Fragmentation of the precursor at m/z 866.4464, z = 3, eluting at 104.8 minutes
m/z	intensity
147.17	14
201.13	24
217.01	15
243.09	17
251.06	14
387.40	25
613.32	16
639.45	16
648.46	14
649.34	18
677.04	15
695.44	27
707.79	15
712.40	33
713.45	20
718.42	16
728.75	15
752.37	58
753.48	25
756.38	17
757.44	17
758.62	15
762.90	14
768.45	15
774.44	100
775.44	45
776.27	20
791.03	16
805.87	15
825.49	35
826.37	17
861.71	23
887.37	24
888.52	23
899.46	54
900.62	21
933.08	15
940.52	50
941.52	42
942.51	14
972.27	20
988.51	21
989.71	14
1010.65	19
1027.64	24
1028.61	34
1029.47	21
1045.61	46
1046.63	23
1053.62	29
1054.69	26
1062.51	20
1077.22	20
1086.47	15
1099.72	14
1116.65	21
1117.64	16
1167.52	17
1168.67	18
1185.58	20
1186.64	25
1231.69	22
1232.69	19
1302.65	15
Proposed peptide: HLFSQVLDINQADAGTLPLDSSQK
Posterior probability: 99%
Mods: none; Molecular formula: C113H181N31O39; Theoretical neutral mass: 2596.3133 Da; Share of listed intensity explained: 44%; Backbone bonds with an ion: 15 of 23; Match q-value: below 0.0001; From protein: Dual oxidase 1 (DUOX1, Q9NRD9); Position in protein: 770-793; Species: Homo sapiens; Measured neutral mass: 2596.317 Da
Ions assigned: y1 = 147.17, b4(2+) = 243.09, b2 = 251.06, b5 = 613.32, b11(2+) = 648.46, b6 = 712.40, b6 13C = 713.45, y7-H2O = 756.38, y7-NH3 = 757.44, y7 = 774.44, y7 13C = 775.44, b7 = 825.49, b7 13C = 826.37, y8 or y17(2+) = 887.37, b8 = 940.52, y9 = 988.51, y10 = 1045.61, y10 13C = 1046.63, b9 = 1053.62, y11 = 1116.65, y11 13C = 1117.64, b10 = 1167.52, y12 = 1231.69, y12 13C = 1232.69, y13 = 1302.65

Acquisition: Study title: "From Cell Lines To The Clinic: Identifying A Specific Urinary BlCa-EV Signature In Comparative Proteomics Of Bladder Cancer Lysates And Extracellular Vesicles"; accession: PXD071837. The sample comes from Homo sapiens. Proteins were cut into peptides with trypsin. Fragmentation was carried out by HCD, with Orbitrap Eclipse as the instrument. Expect fragment mass errors of up to 0.5 m/z.